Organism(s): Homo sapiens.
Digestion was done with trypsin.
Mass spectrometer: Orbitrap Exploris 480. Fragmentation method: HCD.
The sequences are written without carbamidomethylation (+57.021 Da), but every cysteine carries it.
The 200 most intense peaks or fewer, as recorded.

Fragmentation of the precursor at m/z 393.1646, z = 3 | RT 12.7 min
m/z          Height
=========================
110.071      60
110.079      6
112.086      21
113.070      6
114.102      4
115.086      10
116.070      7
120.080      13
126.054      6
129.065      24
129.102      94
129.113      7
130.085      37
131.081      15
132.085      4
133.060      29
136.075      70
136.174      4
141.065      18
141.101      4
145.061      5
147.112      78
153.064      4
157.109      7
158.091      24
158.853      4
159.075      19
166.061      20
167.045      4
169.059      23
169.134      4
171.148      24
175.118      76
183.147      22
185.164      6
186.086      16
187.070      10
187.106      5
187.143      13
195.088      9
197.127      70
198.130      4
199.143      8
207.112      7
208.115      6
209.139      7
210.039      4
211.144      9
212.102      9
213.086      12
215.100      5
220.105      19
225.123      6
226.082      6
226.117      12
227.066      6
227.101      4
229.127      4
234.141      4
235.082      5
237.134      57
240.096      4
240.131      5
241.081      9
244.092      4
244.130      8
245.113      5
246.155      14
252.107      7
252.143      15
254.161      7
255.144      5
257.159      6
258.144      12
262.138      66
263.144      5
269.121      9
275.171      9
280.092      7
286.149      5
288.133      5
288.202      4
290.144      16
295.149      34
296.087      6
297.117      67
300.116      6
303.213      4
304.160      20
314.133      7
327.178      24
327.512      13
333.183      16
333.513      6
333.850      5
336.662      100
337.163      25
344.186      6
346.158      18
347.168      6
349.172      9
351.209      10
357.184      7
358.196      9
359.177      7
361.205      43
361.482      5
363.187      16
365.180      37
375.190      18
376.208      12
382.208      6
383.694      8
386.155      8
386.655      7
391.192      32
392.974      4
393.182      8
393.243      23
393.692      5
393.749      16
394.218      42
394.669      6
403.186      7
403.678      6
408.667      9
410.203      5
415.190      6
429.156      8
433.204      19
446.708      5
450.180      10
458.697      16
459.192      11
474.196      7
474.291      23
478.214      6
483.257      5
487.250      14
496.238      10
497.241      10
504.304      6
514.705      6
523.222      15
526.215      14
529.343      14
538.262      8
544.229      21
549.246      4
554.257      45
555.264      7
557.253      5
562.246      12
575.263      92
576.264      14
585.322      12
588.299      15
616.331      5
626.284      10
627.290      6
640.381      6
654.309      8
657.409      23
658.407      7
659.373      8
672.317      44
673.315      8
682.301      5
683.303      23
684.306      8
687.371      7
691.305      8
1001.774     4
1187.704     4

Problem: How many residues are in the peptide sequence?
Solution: 9 residues long.

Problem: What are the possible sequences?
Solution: DQENHYTDR
Estimated probability: 99%

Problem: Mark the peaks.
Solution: 175.118 is y1 | 290.144 is y2 | 391.192 is y3 | 554.257 is y4 | 691.305 is y5 | 346.158 is y5²⁺ | 403.186 is y6²⁺ | 244.092 is b2 | 157.109 is y1-H2O | 158.091 is y1-NH3 | 269.121 is y4-NH3²⁺ | 458.697 is y7-H2O²⁺ | 459.192 is y7-NH3²⁺ | 523.222 is y8-NH3²⁺ | 226.082 is b2-H2O | 227.066 is b2-NH3 | 110.071 is imm. H | 112.086 is imm. R-NH3 | 129.113 is imm. R | 136.075 is imm. Y | 555.264 is y4 13C

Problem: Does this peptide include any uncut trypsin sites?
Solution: Zero missed sites.

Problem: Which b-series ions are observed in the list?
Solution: b2.

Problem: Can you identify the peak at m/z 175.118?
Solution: The ion y1 gives the peak at m/z 175.118; it corresponds to the last residue (R), charge 1+.